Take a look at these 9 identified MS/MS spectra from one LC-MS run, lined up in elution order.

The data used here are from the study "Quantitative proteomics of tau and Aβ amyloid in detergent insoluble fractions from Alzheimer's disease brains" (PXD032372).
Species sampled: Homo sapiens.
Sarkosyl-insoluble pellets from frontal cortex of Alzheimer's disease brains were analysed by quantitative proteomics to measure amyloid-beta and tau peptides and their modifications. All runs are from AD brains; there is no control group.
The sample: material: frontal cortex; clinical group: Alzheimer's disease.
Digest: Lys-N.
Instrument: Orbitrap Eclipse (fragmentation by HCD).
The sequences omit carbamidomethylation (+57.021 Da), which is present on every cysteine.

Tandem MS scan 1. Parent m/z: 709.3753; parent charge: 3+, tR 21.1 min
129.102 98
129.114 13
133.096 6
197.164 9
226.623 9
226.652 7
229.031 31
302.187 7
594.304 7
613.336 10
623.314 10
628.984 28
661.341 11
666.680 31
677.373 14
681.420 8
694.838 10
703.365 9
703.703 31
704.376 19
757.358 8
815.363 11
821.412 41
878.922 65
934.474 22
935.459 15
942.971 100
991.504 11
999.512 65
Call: KLKDSEAELQRRHEQMK
Conf.: 0.90
What each peak is: 129.102: y1-H2O; 129.114: R immonium; 613.336: y9 2+; 628.984: y15 3+; 666.680: y16 3+; 703.365: prec-H2O 3+; 703.703: prec-NH3 3+; 704.376: y11-H2O 2+; 821.412: y13 2+; 878.922: y14 2+; 942.971: y15 2+; 999.512: y16 2+

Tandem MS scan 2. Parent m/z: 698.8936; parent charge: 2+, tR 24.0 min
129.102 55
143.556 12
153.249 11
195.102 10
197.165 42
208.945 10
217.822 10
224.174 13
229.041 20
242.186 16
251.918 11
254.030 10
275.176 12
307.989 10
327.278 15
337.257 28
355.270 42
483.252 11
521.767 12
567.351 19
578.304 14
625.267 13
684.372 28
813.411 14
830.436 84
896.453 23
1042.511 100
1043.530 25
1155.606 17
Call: KLIPDPKNESKQ
Conf.: 0.90
What each peak is: 224.174: b2-H2O; 242.186: b2; 327.278: a3; 337.257: b3-H2O; 355.270: b3; 521.767: y9 2+; 567.351: b5; 578.304: y10 2+; 684.372: PKNESK internal; 813.411: y7-NH3; 830.436: y7; 1042.511: y9; 1155.606: y10

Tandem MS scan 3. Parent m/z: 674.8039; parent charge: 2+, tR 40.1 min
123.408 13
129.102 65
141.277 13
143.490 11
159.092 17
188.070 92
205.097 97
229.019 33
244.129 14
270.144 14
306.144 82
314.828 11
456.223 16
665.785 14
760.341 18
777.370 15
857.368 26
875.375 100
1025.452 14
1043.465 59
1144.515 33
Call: KTTGEENDPATW
Conf.: 0.90
What each peak is: 159.092: W immonium; 205.097: y1; 270.144: PAT internal; 306.144: y2; 456.223: y4-H2O; 760.341: b7; 857.368: b8-H2O; 875.375: b8; 1025.452: b10-H2O; 1043.465: b10; 1144.515: b11

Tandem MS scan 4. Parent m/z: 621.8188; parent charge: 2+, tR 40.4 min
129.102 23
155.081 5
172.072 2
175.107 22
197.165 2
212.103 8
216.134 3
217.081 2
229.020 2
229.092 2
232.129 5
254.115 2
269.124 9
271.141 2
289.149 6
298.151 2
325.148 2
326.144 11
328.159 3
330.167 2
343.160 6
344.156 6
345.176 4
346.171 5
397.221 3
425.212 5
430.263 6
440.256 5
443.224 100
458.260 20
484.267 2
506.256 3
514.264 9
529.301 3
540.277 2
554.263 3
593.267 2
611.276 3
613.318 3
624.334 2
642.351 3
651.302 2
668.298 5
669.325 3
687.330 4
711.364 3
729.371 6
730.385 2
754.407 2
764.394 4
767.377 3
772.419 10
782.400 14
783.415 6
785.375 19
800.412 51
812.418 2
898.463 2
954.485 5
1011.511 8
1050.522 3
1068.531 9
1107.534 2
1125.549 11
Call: KSELPSSAPGGGGV
Conf.: 0.99
What each peak is: 155.081: PG internal; 172.072: GGG internal; 175.107: y2; 212.103: PGG internal; 216.134: b2; 217.081: SE internal; 229.092: GGGG internal; 232.129: y3; 269.124: PGGG internal; 271.141: y4-H2O; 289.149: y4; 326.144: PGGGG internal; 330.167: SEL internal; 343.160: PSSA internal; 345.176: b3; 346.171: y5; 430.263: a4; 443.224: y6; 458.260: b4; 506.256: b11 2+; 514.264: y7; 624.334: b6-H2O; 642.351: b6; 711.364: b7-H2O; 729.371: b7; 772.419: a8; 782.400: b8-H2O; 785.375: y10; 800.412: b8; 898.463: y11; 954.485: b10; 1011.511: b11; 1050.522: b12-H2O; 1068.531: b12; 1107.534: b13-H2O; 1125.549: b13

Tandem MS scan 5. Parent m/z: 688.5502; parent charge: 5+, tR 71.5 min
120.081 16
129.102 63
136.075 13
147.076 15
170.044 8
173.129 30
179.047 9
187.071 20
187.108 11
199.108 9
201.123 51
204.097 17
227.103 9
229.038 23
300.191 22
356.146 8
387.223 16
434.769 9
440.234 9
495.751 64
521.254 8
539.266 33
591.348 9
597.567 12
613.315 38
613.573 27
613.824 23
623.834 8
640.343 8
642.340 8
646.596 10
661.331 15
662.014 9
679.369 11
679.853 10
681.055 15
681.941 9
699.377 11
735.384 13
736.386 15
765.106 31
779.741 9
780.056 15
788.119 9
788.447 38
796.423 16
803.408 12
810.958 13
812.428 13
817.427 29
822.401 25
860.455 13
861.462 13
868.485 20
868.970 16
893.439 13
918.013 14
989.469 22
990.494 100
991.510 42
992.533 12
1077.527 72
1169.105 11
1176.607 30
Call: KLNFNGEGEPEELM(+15.99)VDNWRPAQPLKNRQI
Conf.: 0.90
What each peak is: 120.081: F immonium; 434.769: y7 2+; 803.408: b7; 810.958: y13 2+; 817.427: y20 3+; 860.455: y21 3+; 868.485: y14 2+; 918.013: y15 2+; 989.469: b9; 991.510: y16 2+

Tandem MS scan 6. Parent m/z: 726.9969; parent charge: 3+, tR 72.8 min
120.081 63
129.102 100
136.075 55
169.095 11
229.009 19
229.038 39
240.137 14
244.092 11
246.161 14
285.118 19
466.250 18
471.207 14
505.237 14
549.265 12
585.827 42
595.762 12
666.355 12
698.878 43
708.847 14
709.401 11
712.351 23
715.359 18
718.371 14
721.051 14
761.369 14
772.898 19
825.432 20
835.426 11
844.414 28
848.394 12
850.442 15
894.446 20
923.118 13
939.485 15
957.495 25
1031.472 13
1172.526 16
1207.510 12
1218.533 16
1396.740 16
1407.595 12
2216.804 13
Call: KGFESPSDNSSAM(+15.99)LLQWHE
Conf.: 0.90
What each peak is: 120.081: F immonium; 169.095: b2-NH3; 285.118: y2; 471.207: y3; 549.265: b5; 595.762: b12-NH3 2+; 712.351: y5; 715.359: b7-H2O; 825.432: y6; 848.394: b8; 1207.510: b12

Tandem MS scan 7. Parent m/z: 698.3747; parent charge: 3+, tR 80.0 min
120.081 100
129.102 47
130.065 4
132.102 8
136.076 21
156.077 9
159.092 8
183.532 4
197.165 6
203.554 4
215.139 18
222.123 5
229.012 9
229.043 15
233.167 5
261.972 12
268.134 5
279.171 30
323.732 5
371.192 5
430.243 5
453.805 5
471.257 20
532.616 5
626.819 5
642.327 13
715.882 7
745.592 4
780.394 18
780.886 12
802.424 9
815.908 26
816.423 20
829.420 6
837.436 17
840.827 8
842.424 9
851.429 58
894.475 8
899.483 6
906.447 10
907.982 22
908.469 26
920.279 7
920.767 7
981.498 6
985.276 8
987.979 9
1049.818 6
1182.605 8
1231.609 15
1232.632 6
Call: KQVDPAYTGRVGASEAALFL
Conf.: 0.90
What each peak is: 120.081: b2-H2O 2+; 132.102: y1; 136.076: Y immonium; 279.171: y2; 471.257: b4; 715.882: b14 2+; 780.394: b15 2+; 802.424: b7; 815.908: b16 2+; 842.424: b17-H2O 2+; 851.429: b17 2+; 907.982: b18 2+; 981.498: b19 2+

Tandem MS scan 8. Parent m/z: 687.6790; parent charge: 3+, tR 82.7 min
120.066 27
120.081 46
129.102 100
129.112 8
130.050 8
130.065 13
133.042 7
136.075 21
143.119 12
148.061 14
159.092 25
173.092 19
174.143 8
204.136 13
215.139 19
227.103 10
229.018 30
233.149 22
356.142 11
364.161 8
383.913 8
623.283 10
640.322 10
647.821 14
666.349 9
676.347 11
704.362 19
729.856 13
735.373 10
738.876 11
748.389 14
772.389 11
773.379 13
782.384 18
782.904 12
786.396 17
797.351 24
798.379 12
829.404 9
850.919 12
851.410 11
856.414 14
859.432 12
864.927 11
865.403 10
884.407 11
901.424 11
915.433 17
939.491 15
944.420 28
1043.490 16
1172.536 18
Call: KSFEMSSFVETKGLEQLT
Conf.: 0.99
What each peak is: 120.066: y1; 120.081: F immonium; 215.139: y2-H2O; 233.149: y2; 623.283: b5; 676.347: y12 2+; 729.856: b13 2+; 786.396: b14 2+; 797.351: b7; 850.919: b15 2+; 944.420: b8; 1043.490: b9; 1172.536: b10

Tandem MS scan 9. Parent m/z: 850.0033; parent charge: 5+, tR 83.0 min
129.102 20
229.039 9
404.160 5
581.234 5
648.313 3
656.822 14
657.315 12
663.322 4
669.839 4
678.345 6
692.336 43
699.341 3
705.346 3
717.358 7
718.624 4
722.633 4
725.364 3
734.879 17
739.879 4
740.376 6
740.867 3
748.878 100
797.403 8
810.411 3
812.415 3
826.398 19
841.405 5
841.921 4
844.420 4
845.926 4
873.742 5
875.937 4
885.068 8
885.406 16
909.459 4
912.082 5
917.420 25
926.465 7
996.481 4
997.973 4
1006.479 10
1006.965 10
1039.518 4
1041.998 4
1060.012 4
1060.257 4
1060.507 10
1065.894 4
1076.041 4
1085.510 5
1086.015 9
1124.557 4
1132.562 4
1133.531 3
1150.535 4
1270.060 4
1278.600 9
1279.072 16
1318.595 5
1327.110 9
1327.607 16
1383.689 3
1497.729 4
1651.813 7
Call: KCDPDAARAIVDALPPPCESACTVPTDVDKWFHHQKN
Conf.: 0.90
What each peak is: 404.160: b3; 648.313: b12-NH3 2+; 656.822: b12 2+; 663.322: y5; 669.839: y10 2+; 692.336: b13 2+; 739.879: b14-H2O 2+; 740.376: b14-NH3 2+; 748.878: b14 2+; 797.403: b15 2+; 810.411: y6; 826.398: y13 2+; 845.926: b16 2+; 875.937: y14 2+; 885.068: y22 3+; 885.406: y22 3+ M+1; 917.420: y23 3+; 926.465: y15 2+; 996.481: y7; 997.973: y16-NH3 2+; 1006.479: y16 2+; 1041.998: y17 2+; 1085.510: y18 2+; 1086.015: y18 2+ M+1; 1124.557: y8; 1270.060: y21-NH3 2+; 1318.595: y22-NH3 2+; 1327.110: y22 2+; 1327.607: y22 2+ M+1; 1383.689: b13; 1651.813: y13